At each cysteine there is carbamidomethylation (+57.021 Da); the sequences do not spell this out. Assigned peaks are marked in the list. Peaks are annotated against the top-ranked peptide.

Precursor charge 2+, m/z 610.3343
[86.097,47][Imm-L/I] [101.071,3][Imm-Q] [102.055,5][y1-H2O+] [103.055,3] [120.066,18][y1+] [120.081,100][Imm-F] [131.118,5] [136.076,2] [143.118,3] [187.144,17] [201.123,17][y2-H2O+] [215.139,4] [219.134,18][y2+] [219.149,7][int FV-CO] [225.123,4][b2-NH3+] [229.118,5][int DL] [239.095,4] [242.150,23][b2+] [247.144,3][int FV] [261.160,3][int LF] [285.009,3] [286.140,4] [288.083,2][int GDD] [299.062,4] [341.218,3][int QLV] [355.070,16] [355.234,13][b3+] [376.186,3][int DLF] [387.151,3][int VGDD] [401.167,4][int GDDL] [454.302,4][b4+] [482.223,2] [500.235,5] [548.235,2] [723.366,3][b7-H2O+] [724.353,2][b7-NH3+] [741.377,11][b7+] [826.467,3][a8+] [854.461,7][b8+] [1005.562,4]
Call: IQLVGDDLFVT (secure, 99%)
PTMs: none
Calculated monoisotopic mass: 1218.6496 Da
Cleavages seen: 7 of 10
Precursor neutral mass: 1218.654 Da
Cleavage: one end was not made by the enzyme
Order not fixed by the main ion series: I1-Q2, G5-D7

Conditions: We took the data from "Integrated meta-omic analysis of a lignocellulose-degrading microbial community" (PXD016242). Conditions of this sample: organism: SEM1b microbial consortium (Ruminiclostridium thermocellum, Coprothermobacter proteolyticus, Methanothermobacter thermautotrophicus and others); material: cells from culture; medium: spruce cellulose medium; time: 38 h. Peptides were produced with trypsin as the protease. Note that the data were acquired on Q Exactive with HCD fragmentation.